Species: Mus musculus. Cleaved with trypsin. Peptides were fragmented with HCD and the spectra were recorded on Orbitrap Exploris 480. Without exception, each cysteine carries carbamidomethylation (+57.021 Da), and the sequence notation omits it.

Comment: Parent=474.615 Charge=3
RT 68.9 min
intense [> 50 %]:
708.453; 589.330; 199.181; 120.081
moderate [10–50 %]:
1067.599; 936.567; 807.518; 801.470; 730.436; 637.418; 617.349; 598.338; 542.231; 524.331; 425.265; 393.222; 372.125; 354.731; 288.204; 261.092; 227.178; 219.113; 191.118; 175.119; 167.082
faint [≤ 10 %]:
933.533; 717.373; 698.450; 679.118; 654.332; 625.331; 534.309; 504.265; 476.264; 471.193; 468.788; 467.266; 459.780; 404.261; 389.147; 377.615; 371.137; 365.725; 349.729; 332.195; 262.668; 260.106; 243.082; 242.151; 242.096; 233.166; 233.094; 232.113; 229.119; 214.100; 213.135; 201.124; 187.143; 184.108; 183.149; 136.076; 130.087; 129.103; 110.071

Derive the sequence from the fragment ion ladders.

The neutral mass calculated from the precursor m/z 474.615 and charge 3+ is 1420.823 Da.

Series: y; read from: C-terminus; start: water plus a proton (19.018):
y1 175.119: +156.101 = R
y2 288.204: +113.085 = L/I
y3 425.265: +137.061 = H
y4 524.331: +99.066 = V
y5 637.418: +113.087 = L/I
y6 708.453: +71.035 = A
y7 807.518: +99.065 = V
y8 936.567: +129.049 = E
y9 1067.599: +131.032 = M
Last y ion to whole peptide (MH+): 354.23 = a stretch of undetermined residues

Combined: <gap 354.23>MEVALVHLR. These steps give only the mass of each gap. Leu and Ile weigh the same, so both are written L.

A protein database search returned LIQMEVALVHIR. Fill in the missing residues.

LIQ accounts for the 354.23 gap (calc. 354.227).
Calculated mass 1420.822 Da; observed 1420.823 Da.

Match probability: 0.99
Assignments: {"Imm-H": 110.07, "y1": 175.12, "a2": 199.18, "int. EV-28": 201.12, "y3(2+)": 213.14, "b2": 227.18, "int. EV": 229.12, "int. QM-28": 232.11, "int. ME-28": 233.09, "int. IQ": 242.15, "int. ME-18": 243.08, "int. QM": 260.11, "int. ME": 261.09, "y4(2+)": 262.67, "y2": 288.20, "y6(2+)": 354.73, "int. QME-18": 371.14, "int. QME": 389.15, "y7(2+)": 404.26, "y3": 425.27, "y8-18(2+)": 459.78, "y8(2+)": 468.79, "y4": 524.33, "y9(2+)": 534.31, "y10-18(2+)": 589.33, "y10(2+)": 598.34, "y5": 637.42, "y6": 708.45, "y7": 807.52, "y8": 936.57, "y9": 1067.60}